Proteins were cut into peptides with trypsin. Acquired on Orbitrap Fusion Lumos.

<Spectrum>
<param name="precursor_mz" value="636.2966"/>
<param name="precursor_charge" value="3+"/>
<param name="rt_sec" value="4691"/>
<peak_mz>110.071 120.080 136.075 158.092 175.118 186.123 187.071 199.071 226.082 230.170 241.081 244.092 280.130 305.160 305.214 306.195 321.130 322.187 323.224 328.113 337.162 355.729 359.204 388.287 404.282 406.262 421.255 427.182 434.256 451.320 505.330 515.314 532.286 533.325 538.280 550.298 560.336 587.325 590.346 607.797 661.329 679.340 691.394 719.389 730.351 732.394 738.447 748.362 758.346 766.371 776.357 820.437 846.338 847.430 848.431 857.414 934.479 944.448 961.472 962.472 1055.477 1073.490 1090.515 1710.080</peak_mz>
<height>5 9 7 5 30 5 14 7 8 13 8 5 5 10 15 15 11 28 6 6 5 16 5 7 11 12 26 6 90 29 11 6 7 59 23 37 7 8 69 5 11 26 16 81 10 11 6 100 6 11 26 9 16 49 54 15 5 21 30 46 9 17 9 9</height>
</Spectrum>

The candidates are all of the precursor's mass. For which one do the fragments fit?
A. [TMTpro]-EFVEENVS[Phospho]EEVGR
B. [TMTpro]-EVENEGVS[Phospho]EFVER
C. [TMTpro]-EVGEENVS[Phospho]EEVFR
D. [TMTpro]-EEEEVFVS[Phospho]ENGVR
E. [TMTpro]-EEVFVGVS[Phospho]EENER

Final answer: C, [TMTpro]-EVGEENVS[Phospho]EEVFR. Matching the b and y ions to the spectrum gives 2 for A, 7 for B, 12 for C, 2 for D and 2 for E.

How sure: 99%
Ion assignments: 120.080 immonium F, 158.092 y1-17, 175.118 y1, 187.071 int GE, 226.082 int EN-18, 244.092 int EN, 305.160 y2-17, 305.214 whole tag, 322.187 y2, 406.262 a1, 421.255 y3, 434.256 b1, 505.330 a2, 515.314 b2-18, 532.286 y4-18, 533.325 b2, 550.298 y4, 590.346 b3, 661.329 y5-18, 679.340 y5, 691.394 a4, 719.389 b4, 748.362 y6-98, 820.437 a5, 846.338 y6, 847.430 y7-98, 848.431 b5, 934.479 a6, 961.472 y8-98, 962.472 b6, 1090.515 y9-98